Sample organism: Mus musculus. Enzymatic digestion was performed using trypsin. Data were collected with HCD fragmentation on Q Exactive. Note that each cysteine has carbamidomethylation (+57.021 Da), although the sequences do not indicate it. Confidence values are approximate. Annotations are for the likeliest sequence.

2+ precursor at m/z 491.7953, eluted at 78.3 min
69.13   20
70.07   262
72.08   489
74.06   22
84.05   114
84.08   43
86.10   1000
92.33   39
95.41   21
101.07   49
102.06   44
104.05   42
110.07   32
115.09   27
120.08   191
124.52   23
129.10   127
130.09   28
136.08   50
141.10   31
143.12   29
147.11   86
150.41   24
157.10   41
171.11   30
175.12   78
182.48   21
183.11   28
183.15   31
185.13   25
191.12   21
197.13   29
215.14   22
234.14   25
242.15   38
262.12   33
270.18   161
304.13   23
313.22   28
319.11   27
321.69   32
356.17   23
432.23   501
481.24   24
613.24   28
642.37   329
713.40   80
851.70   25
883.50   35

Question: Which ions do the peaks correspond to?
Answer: 147.11 y(1) +K | 432.23 y(4) +PGM | 642.37 y(6) +PL | 321.69 y(6) 2+ | 713.40 y(7) +A | 883.50 y(9) +GL | 157.10 b(2) +VG | 270.18 b(3) +L | 130.09 y(1)-NH3 | 129.10 a(2) | 143.12 GL-CO internal | 171.11 GL internal | 185.13 LA internal | 242.15 GLA internal | 70.07 immonium P | 72.08 immonium V | 84.08 immonium K-NH3 | 86.10 immonium L/I | 104.05 immonium M

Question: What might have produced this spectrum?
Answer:
- VGLAPLPGMK 99%

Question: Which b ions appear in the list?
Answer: b2 and b3.

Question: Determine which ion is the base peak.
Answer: m/z 86.10 = immonium L/I; the immonium ion of leucine or isoleucine.

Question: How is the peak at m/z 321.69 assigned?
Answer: m/z 321.69, ion y(6) 2+, the last 6 residues (PLPGMK), charge 2+.